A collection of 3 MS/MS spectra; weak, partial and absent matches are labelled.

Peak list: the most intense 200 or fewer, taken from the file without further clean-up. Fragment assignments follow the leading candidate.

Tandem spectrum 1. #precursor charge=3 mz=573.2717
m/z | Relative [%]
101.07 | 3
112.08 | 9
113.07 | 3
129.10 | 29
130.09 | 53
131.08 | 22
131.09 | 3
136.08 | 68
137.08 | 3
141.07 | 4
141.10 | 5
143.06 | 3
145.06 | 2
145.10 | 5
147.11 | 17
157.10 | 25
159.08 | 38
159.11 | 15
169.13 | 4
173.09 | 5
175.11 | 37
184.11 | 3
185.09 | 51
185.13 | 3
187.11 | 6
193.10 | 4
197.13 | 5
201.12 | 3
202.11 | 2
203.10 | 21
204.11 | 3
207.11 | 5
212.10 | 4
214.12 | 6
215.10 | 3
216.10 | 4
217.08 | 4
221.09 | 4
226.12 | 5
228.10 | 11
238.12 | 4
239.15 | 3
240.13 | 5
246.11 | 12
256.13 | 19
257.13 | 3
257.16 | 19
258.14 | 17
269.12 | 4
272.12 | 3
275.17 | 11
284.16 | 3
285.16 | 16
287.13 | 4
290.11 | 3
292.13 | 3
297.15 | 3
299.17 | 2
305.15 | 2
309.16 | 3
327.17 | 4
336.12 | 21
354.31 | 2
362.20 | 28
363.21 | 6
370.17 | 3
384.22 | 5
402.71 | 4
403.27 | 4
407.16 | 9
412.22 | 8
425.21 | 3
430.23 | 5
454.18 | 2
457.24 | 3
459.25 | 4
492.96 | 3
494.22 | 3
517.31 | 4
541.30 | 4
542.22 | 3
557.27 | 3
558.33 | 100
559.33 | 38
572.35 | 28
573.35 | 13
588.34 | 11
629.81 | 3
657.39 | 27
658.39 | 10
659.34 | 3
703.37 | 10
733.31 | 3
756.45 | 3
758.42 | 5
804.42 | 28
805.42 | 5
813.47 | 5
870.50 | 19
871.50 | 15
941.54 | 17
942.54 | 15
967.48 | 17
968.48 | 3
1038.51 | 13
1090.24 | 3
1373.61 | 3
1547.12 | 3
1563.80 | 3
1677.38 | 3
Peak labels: 147.11 is y1, 275.17 is y2, 403.27 is y3, 517.31 is y4, 588.34 is y5, 703.37 is y6, 804.42 is y7, 402.71 is y7^2+, 967.48 is y8, 1038.51 is y9, 629.81 is y11^2+, 1373.61 is y12, 159.08 is b2, 246.11 is b3, 129.10 is y1-H2O, 130.09 is y1-NH3, 257.16 is y2-H2O, 258.14 is y2-NH3, 141.07 is b2-H2O, 228.10 is b3-H2O, 327.17 is b4-H2O, 733.31 is b8-H2O, 131.08 is a2, 272.12 is int VDG, 292.13 is int GYA, 336.12 is int DGY, 407.16 is int DGYA, 101.07 is imm Q, 136.08 is imm Y, 131.09 is y1-NH3 iso1, 137.08 is imm Y iso1, 805.42 is y7 iso1
Top hit: TGSVDGYAYTDANKQK, probability 99%
Formula: C73H112N20O28
Precursor error: -1.3 ppm
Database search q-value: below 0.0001
Protein: Cytochrome c (cyc-1, P00048)
Protein's organism: Neurospora crassa

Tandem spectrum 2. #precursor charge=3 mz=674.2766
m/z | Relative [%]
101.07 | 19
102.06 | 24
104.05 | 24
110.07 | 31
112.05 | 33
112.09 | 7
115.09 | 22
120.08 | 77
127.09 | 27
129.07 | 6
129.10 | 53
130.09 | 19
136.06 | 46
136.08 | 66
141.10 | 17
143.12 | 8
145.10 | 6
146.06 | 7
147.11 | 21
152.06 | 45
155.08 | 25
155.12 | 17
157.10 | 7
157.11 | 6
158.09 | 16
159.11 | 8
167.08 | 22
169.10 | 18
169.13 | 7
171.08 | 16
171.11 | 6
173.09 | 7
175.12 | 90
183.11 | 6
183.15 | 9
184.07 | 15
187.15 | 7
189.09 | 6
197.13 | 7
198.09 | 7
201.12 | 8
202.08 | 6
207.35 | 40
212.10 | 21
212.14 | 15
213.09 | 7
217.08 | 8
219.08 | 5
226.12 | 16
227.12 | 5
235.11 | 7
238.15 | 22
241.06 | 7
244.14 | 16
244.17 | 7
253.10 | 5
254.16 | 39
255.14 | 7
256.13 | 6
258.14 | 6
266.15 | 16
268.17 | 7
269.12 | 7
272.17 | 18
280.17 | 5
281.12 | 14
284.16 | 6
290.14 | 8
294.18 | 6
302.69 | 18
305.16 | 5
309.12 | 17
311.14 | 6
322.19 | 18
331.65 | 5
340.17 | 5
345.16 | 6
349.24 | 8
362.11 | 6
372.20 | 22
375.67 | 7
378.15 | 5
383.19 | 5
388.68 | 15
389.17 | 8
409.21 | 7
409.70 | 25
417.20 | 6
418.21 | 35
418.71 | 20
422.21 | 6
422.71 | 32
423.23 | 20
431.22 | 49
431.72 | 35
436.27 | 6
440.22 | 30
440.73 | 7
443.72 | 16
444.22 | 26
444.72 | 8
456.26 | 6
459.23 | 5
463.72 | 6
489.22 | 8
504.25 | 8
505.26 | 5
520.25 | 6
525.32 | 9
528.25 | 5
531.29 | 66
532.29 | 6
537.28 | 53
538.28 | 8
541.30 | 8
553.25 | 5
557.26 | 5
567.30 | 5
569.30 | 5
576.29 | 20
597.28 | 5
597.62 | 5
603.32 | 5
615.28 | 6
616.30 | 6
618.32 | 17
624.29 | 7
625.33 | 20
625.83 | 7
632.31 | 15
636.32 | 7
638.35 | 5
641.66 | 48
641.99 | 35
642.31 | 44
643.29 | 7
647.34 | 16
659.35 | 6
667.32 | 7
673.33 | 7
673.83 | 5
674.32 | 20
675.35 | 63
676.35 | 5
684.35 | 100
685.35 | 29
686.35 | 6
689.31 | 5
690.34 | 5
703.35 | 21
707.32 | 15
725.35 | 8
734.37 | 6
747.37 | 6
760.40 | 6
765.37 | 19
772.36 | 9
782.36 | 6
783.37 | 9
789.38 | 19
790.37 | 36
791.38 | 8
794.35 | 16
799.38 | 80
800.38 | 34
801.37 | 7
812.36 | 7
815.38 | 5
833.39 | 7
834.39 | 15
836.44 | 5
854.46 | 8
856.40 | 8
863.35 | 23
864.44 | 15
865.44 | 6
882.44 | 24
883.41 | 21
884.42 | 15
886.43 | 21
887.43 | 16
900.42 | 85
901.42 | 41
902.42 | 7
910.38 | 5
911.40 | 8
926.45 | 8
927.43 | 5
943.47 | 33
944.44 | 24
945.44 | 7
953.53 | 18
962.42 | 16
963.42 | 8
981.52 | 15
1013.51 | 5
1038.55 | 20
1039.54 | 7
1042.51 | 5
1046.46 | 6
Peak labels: 175.12 is y1, 322.19 is y2, 537.28 is y4, 684.35 is y5, 799.38 is y6, 900.42 is y7, 1013.51 is y8, 244.14 is b2, 372.20 is b3, 157.11 is y1-H2O, 158.09 is y1-NH3, 305.16 is y2-NH3, 520.25 is y4-NH3, 667.32 is y5-NH3, 782.36 is y6-NH3, 227.12 is b2-NH3, 528.25 is b5-H3PO4, 101.07 is imm Q, 112.09 is imm R-NH3, 120.08 is imm F, 538.28 is y4 iso1, 685.35 is y5 iso1, 686.35 is y5 iso2, 800.38 is y6 iso1, 801.37 is y6 iso2, 901.42 is y7 iso1
Top hit: SRQS[Phospho]SNTS[Phospho]LTDFNTFR, probability 25% or SRQS[Phospho]SNT[Phospho]SLTDFNTFR, probability 25% or SRQSS[Phospho]NTS[Phospho]LTDFNTFR, probability 20% or SRQSS[Phospho]NT[Phospho]SLTDFNTFR, probability 15%
The fragments leave the site open.
Protein: non-specific serine/threonine protein kinase (stk-10, V5IQP2)
Protein's organism: Neurospora crassa

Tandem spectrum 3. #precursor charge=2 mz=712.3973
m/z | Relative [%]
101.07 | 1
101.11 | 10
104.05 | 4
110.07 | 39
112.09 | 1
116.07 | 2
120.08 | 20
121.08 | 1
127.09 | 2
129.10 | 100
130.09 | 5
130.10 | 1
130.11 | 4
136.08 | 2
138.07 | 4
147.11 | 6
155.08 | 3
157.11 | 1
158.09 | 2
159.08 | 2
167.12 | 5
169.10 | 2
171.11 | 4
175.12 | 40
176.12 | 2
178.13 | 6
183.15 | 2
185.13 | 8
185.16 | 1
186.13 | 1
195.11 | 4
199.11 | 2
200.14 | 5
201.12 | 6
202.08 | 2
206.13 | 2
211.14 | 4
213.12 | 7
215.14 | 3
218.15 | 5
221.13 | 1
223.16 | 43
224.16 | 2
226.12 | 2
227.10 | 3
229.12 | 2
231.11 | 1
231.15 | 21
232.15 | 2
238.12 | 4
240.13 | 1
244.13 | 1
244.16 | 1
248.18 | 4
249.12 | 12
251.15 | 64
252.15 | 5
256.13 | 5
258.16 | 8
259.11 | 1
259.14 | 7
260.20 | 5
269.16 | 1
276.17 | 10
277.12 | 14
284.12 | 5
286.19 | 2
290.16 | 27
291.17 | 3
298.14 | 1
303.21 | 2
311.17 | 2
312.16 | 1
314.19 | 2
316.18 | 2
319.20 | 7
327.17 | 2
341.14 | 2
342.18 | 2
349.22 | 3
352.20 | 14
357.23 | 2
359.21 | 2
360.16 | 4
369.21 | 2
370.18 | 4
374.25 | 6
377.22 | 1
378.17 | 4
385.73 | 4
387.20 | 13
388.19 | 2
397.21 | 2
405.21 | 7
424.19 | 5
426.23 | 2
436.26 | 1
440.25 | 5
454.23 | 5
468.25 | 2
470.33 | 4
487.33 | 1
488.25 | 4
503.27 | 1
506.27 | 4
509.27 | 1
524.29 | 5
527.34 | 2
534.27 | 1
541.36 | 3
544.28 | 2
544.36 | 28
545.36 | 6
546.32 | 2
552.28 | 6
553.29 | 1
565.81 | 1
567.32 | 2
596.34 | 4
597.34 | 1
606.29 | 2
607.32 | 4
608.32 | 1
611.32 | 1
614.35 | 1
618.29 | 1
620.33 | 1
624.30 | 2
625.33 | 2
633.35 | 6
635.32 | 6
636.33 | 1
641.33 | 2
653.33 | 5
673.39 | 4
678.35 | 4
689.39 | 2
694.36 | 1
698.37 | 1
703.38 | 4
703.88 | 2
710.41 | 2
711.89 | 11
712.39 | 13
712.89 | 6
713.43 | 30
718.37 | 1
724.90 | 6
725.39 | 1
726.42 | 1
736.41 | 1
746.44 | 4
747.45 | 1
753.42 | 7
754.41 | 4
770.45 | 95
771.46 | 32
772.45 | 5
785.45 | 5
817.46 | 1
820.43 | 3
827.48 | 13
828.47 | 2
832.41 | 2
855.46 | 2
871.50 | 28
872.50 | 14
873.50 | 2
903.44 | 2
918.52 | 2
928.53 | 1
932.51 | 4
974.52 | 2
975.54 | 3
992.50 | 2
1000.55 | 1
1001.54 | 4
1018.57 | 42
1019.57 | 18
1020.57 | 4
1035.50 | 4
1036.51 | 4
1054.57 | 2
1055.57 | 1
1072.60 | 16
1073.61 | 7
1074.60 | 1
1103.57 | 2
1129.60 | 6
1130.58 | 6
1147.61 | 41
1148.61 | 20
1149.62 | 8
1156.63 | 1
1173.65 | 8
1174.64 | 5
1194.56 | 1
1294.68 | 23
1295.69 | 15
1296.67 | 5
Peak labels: 147.11 is y1, 218.15 is y2, 319.20 is y3, 546.32 is y5, 633.35 is y6, 746.44 is y7, 918.52 is y9, 975.54 is y10, 1072.60 is y11, 1173.65 is y12, 251.15 is b2, 352.20 is b3, 506.27 is b5, 607.32 is b6, 678.35 is b7, 129.10 is y1-H2O, 130.09 is y1-NH3, 200.14 is y2-H2O, 201.12 is y2-NH3, 1156.63 is y12-NH3, 488.25 is b10-NH3^2+, 223.16 is a2, 238.12 is int TPG-H2O, 256.13 is int TPG, 327.17 is int PGTA, 369.21 is int LTPG, 440.25 is int PGTAL, 101.11 is imm K, 110.07 is imm H, 130.11 is y1-H2O iso1, 224.16 is a2 iso1, 252.15 is b2 iso1, 608.32 is b6 iso1, 747.45 is y7 iso1, 1073.61 is y11 iso1, 1074.60 is y11 iso2
Top hit: HLTPGTALSNITAK, probability 98%
Formula: C62H106N18O20
Precursor error: -2.1 ppm
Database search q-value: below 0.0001
Protein: 3-ketoacyl-CoA thiolase (NCU09646, Q7S277)
Protein's organism: Neurospora crassa
Probable co-eluting peptide: KFEFTPEGIAKR, 2+, precursor 711.89. Ions: 175.12 is y1, 276.17 is b2, 303.21 is y2, 374.25 is y3, 405.21 is b3, 487.33 is y4, 544.36 is y5, 552.28 is b4, 653.33 is b5, 770.45 is y7, 871.50 is y8, 1018.57 is y9, 1147.61 is y10, 1294.68 is y11

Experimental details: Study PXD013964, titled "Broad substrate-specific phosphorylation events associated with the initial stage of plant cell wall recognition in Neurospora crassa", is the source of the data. Taxon: Neurospora crassa. For digestion, trypsin was used. Run on Q Exactive.